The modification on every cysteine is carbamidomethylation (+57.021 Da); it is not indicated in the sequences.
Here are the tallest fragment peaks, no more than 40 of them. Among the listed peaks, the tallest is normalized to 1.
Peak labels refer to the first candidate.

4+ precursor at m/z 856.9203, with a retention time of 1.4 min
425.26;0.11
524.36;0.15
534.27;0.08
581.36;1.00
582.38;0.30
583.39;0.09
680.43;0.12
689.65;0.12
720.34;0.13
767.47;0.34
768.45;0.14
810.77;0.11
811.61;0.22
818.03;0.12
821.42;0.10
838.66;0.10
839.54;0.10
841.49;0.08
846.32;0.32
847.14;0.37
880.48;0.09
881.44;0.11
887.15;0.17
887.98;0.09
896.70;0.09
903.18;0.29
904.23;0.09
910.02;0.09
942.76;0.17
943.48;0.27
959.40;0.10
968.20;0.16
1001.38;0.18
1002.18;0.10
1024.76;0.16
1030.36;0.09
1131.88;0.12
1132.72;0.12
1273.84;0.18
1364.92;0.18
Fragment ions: y3+ +SYR at 425.26, y4+ +V at 524.36, y5+ +G at 581.36, y6+ +V at 680.43, y7+ +S at 767.47, y8+ +L at 880.48, y13++ at 689.65, y15++ +TR at 818.03, y16++ +G at 846.32, y17++ +I at 903.18, b4+ at 534.27, b5+ +W at 720.34, b6+ +T at 821.42, b18++ at 1024.76, b16-H2O++ at 887.15, y5+ isotope at 582.38, y7+ isotope at 768.45
Candidate: LEYQWTNNIGDANTIGTRPDN(deam)GLLSVGVSYR
P(correct): 80%
Competing matches: none
Neutral mass: 3423.652 Da

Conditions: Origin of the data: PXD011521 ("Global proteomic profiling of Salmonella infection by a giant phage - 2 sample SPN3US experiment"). The protease here was trypsin. The mass spectrometer was LTQ Orbitrap Velos. Fragments were measured at unit resolution, so match them within 0.5 m/z.